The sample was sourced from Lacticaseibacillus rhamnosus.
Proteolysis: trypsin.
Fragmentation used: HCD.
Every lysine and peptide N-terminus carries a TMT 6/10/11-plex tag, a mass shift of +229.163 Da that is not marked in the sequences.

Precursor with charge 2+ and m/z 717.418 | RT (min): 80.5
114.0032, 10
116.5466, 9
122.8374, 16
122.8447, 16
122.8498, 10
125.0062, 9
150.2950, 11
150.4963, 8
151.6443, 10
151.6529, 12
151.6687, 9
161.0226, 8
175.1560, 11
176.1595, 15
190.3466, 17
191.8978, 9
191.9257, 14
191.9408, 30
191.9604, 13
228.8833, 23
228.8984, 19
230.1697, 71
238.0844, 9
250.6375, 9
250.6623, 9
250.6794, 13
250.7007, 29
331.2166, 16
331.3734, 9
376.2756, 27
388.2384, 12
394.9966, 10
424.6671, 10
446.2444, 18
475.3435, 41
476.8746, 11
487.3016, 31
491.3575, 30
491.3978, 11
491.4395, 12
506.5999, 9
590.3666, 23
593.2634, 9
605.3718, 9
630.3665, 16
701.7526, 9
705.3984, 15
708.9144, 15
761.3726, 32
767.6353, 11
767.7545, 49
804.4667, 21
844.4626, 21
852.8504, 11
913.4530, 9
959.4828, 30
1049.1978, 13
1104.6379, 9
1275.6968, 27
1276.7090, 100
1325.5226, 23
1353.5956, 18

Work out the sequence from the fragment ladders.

The precursor at m/z 717.418 with charge 2+ has a neutral mass of 1432.821 Da.

y series from the C-terminal end, starting value H2O + H+ (19.018):
y1 376.2756: +357.2578 = K(+229.16)
y2 475.3435: +99.0679 = V
y3 590.3666: +115.0231 = D
y4 705.3984: +115.0318 = D
y5 804.4667: +99.0683 = V
What remains between the final y ion and the whole peptide (MH+)? 629.36 = an open gap

The b ladder begins at 1.007 (a proton) and is read from the N-terminus:
b1 331.2166: +330.2093 = T with the terminal +229.16
b2 388.2384: +57.0218 = G
b4 630.3665: +242.1281 = a gap (could be E + L/I, in either order)
b6 844.4626: +214.0961 = a gap (could be D + V, in either order)
b7 959.4828: +115.0202 = D
How far from the last b ion to MH+ minus water? 456.34 = a gap (could be K(+229.16) + V, in either order)

The steps fix TG<242.1281>VDDVK, where a mass stands for residues that they leave open.

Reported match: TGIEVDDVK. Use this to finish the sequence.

242.1281 Da is IE, whose residues add up to 242.127.
The peptide's calculated mass is 1432.818 Da.

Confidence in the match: 0.99
Peak identities: 376.2756 [y1], 475.3435 [y2], 590.3666 [y3], 705.3984 [y4], 804.4667 [y5], 331.2166 [b1], 388.2384 [b2], 630.3665 [b4], 844.4626 [b6], 959.4828 [b7], 230.1697 [intact tag]